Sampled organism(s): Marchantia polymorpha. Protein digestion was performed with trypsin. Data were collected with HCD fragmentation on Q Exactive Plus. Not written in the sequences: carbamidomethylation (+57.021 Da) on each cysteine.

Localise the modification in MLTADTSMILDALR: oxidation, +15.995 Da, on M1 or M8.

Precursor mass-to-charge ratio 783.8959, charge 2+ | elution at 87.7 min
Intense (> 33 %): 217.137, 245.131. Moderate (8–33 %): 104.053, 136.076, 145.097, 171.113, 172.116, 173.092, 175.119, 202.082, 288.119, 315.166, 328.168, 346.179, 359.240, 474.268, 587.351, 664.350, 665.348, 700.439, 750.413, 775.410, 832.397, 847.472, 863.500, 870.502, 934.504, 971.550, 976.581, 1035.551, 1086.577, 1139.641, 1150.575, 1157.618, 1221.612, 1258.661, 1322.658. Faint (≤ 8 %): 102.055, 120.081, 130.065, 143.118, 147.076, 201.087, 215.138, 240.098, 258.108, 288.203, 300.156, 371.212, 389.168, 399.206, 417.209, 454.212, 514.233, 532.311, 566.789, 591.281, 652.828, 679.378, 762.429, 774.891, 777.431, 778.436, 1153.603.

b(2) at 245.131, y(10) at 1150.575 and y(12) at 1322.658 will fit M8 but will not fit M1. MLTADTSM(+15.99)ILDALR, with M8 as the site.

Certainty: 0.99
Annotation: 175.119 [y(1)], 288.203 [y(2)], 359.240 [y(3)], 474.268 [y(4)], 587.351 [y(5)], 700.439 [y(6)], 847.472 [y(7)], 934.504 [y(8)], 1035.551 [y(9)], 1150.575 [y(10)], 1221.612 [y(11)], 1322.658 [y(12)], 245.131 [b(2)], 346.179 [b(3)], 870.502 [y(8)-CH4SO], 971.550 [y(9)-CH4SO], 1086.577 [y(10)-CH4SO], 566.789 [y(10)-H2O 2+], 1157.618 [y(11)-CH4SO], 1258.661 [y(12)-CH4SO], 652.828 [y(12)-H2O 2+], 328.168 [b(3)-H2O], 399.206 [b(4)-H2O], 514.233 [b(5)-H2O], 217.137 [a(2)], 774.891 [precursor-H2O 2+], 145.097 [internal TA-CO], 173.092 [internal TA], 215.138 [internal LT], 288.119 [internal TAD], 300.156 [internal LDA], 389.168 [internal TADT], 104.053 [Imm-M]
Another precursor seems to contribute: SNLVGM(+15.99)GIIPLCFK/2 at m/z 782.91, with 202.082 [b(2)], 315.166 [b(3)], 454.212 [y(3)], 664.350 [y(5)], 777.431 [y(6)]